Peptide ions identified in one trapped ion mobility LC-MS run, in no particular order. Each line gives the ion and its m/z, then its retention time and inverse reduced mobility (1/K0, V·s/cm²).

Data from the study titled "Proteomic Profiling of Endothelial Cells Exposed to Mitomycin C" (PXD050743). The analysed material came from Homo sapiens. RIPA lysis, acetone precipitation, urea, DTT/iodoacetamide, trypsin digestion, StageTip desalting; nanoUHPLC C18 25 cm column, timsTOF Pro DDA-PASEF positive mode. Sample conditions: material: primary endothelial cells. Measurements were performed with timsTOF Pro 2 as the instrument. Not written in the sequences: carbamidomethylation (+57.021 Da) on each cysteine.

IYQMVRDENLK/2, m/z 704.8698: 16.6 min, 1/K0 1.015
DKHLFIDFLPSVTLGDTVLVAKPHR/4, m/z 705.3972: 57.0 min, 1/K0 0.979
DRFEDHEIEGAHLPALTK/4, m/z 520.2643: 27.3 min, 1/K0 0.847
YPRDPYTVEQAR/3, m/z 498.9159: 13.5 min, 1/K0 0.799
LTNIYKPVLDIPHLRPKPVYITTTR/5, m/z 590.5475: 41.6 min, 1/K0 0.904
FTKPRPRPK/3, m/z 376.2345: 5.6 min, 1/K0 0.747
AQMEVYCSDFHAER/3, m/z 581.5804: 19.3 min, 1/K0 0.855
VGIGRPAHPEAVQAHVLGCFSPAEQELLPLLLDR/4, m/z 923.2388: 57.4 min, 1/K0 1.137
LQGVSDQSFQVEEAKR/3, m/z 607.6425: 19.4 min, 1/K0 0.880
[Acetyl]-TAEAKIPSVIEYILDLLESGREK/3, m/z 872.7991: 64.1 min, 1/K0 1.084
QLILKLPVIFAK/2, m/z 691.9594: 55.9 min, 1/K0 1.051
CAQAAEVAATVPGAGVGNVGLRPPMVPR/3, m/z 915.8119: 43.3 min, 1/K0 1.208
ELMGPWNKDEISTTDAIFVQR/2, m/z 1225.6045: 49.4 min, 1/K0 1.297
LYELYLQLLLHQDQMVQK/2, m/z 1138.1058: 58.5 min, 1/K0 1.358
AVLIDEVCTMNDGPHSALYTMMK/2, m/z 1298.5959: 49.6 min, 1/K0 1.349
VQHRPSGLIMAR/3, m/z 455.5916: 11.3 min, 1/K0 0.834
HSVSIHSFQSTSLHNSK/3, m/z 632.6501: 11.9 min, 1/K0 0.908
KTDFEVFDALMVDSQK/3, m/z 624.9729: 51.6 min, 1/K0 0.895
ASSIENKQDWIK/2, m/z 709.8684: 16.0 min, 1/K0 1.031
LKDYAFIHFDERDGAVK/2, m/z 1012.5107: 28.1 min, 1/K0 1.223
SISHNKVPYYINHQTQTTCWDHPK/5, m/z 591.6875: 16.7 min, 1/K0 0.868
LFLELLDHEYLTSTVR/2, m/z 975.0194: 56.8 min, 1/K0 1.248
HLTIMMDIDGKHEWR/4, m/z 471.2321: 30.3 min, 1/K0 0.783
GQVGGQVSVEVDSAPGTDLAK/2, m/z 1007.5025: 28.2 min, 1/K0 1.161
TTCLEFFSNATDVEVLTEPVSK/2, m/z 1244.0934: 56.8 min, 1/K0 1.365
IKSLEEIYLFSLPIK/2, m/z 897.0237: 58.4 min, 1/K0 1.142
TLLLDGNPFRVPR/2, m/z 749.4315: 44.7 min, 1/K0 1.062
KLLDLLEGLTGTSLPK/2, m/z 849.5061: 59.6 min, 1/K0 1.120
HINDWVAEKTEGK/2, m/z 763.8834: 13.8 min, 1/K0 1.075
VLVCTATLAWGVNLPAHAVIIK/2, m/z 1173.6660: 56.6 min, 1/K0 1.450
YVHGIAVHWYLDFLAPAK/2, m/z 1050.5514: 54.9 min, 1/K0 1.286
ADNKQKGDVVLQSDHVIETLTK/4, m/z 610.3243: 29.3 min, 1/K0 0.915
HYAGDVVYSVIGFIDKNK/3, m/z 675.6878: 54.9 min, 1/K0 0.994
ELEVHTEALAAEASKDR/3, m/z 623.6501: 20.0 min, 1/K0 0.931
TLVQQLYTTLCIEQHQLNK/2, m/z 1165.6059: 56.7 min, 1/K0 1.385
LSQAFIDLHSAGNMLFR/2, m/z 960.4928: 52.3 min, 1/K0 1.223
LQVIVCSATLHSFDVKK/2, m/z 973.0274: 34.6 min, 1/K0 1.227
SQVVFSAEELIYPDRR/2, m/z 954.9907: 43.8 min, 1/K0 1.186
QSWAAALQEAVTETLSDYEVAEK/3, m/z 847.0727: 63.4 min, 1/K0 1.066
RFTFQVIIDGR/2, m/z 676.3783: 40.2 min, 1/K0 1.002
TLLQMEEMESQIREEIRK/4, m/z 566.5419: 44.6 min, 1/K0 0.820
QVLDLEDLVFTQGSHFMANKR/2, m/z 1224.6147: 55.3 min, 1/K0 1.426
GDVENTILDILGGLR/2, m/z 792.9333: 63.3 min, 1/K0 1.036
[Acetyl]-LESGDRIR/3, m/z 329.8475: 5.1 min, 1/K0 0.653
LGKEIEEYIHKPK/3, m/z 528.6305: 17.7 min, 1/K0 0.820
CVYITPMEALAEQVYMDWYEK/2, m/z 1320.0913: 63.9 min, 1/K0 1.358
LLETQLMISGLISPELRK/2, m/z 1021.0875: 56.5 min, 1/K0 1.249
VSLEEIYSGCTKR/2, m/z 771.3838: 25.3 min, 1/K0 1.072
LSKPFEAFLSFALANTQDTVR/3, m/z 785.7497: 60.9 min, 1/K0 1.085
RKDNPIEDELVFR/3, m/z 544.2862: 30.1 min, 1/K0 0.764
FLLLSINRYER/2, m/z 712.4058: 40.5 min, 1/K0 1.046
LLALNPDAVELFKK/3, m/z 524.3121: 50.2 min, 1/K0 0.833
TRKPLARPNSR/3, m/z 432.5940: 5.3 min, 1/K0 0.781
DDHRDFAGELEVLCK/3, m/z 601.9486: 33.2 min, 1/K0 0.822
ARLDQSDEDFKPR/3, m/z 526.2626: 11.1 min, 1/K0 0.843
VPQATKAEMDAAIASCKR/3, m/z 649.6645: 15.9 min, 1/K0 0.952
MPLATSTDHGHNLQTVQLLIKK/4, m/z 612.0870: 31.2 min, 1/K0 0.892
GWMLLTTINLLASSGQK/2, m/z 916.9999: 62.4 min, 1/K0 1.190
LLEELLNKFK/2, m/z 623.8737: 49.4 min, 1/K0 0.980
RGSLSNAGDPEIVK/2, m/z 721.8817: 13.1 min, 1/K0 1.028
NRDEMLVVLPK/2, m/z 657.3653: 30.3 min, 1/K0 1.006
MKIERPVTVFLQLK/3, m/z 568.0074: 40.6 min, 1/K0 0.869
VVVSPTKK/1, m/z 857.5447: 6.0 min, 1/K0 1.058
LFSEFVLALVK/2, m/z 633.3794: 61.5 min, 1/K0 0.987
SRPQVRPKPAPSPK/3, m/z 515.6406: 6.3 min, 1/K0 0.869